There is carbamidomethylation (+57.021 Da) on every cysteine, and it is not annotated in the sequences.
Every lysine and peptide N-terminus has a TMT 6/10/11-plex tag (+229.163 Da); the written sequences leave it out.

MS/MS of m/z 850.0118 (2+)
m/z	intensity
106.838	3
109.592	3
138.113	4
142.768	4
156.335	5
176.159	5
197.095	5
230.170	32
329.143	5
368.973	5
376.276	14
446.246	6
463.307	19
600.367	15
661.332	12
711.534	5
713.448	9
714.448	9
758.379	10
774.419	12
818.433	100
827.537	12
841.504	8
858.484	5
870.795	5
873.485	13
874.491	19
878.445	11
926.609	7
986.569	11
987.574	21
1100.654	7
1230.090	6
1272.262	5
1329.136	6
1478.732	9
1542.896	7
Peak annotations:
376.276  y1
463.307  y2
600.367  y3
713.448  y4
446.246  b2
661.332  b4
774.419  b5
873.485  b6
986.569  b7
841.504  p-NH3++
230.170  whole tag
Rank 1: ESTNIVIIHSK
Assignment confidence: 99%
Modifications: only the fixed ones | Calculated mass: 1698.0082 Da | Error: +0.5 ppm | Explained intensity: 35% | Cleavages seen: 8 of 10 | Organism: Felis catus

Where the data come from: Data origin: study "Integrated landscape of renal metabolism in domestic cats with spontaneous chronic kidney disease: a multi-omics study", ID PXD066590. The biological source of the sample is Felis catus. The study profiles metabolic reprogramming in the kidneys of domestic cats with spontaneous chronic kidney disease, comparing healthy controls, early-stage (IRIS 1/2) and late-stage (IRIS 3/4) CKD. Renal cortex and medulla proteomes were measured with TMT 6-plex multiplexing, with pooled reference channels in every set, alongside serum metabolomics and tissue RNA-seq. Sample details: material: kidney cortex. Protease used: trypsin. Acquisition was done on Orbitrap Fusion Lumos.